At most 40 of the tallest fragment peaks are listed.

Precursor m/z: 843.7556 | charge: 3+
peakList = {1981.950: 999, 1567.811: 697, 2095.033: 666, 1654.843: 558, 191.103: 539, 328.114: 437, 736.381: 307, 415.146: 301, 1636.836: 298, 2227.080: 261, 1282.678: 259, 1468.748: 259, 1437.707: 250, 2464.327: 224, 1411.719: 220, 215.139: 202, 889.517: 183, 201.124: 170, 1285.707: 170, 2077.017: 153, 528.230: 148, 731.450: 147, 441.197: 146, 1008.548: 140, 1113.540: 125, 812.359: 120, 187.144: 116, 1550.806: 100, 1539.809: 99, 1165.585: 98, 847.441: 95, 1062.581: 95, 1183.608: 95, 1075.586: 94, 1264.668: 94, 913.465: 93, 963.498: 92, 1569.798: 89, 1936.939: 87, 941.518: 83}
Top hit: NKLSLHEPYTVEGVSPDDLMLTA
Certainty: 90%
Formula: C111H177N27O38S
Calculated mass: 2528.2469 Da
Explained intensity: 69%
Measured neutral mass: 2528.245 Da
Termini: one end was not made by the enzyme
Explained peaks:
187.14  internal LT-28
191.10  y2
201.12  internal LS
215.14  internal LT
328.11  internal PDD
415.15  internal SPDD
441.20  internal PDDL
1113.54  b20(2+)
1183.61  b10
1264.67  b11-18
1282.68  b11
1411.72  b12
1468.75  b13
1539.81  a14
1567.81  b14
1636.84  b15-18
1654.84  b15
1981.95  b18
2077.02  b19-18
2095.03  b19

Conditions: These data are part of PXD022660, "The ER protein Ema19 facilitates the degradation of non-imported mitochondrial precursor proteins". The study's record names Chlamydomonas reinhardtii and Saccharomyces cerevisiae. Conditions of this sample: material: cell lysate; medium: full medium with 2% glucose; extract: GFP-Trap co-immunoprecipitation, on-bead tryptic digest. Digested with trypsin. Which instrument? Q Exactive HF. Multiply charged fragments may be listed at their singly charged m/z, since the data were charge-deconvoluted.